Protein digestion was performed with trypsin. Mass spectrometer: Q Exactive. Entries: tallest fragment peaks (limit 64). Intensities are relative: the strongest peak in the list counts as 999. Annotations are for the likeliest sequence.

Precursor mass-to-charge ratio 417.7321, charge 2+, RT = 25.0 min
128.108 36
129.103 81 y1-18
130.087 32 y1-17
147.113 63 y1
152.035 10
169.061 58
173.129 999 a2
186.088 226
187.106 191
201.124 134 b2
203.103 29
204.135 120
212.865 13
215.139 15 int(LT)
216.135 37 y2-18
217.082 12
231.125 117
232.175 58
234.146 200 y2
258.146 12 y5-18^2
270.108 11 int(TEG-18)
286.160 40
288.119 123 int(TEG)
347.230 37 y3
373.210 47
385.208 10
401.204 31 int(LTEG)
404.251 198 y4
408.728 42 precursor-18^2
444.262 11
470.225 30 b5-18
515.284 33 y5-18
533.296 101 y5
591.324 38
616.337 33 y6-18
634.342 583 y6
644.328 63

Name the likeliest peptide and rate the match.
* SLTEGLSK (confident, 99%)

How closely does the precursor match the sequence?
m/z calculated: 417.7320. Resulting error: +0.2 ppm.

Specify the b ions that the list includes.
b2.